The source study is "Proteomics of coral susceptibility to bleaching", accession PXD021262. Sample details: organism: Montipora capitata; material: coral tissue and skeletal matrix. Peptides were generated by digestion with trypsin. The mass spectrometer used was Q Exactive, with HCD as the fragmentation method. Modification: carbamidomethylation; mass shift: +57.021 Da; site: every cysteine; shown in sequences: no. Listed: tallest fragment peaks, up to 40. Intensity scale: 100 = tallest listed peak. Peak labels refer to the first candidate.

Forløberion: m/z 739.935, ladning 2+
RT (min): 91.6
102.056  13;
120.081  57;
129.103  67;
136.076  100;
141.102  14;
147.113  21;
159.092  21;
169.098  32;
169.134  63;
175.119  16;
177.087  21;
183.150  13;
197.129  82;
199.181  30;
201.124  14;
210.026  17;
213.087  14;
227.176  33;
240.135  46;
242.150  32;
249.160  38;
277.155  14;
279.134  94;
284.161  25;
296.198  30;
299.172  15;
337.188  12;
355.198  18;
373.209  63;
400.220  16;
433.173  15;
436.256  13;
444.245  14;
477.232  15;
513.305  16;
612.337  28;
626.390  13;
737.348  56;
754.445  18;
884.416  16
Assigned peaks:
* 177.087 = y(2)
* 373.209 = y(4)
* 444.245 = y(5)
* 612.337 = y(7)
* 242.150 = b(2)
* 400.220 = b(4)
* 513.305 = b(5)
* 754.445 = b(7)
* 355.198 = y(4)-H2O
Top hit: LQTGLQLIPAAPVSA
Conf.: very high, 99%
Other candidates: none found
Modified residues: none
Calculated mass: 1477.8504 Da
Bonds covered: 8 of 14
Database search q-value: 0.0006
Observed mass: 1477.855 Da
Termini: one end was not made by the enzyme
Order not fixed by the main ion series: L1-Q2, T3-G4, Q6-L7, P9-A10, P12-V13, S14-A15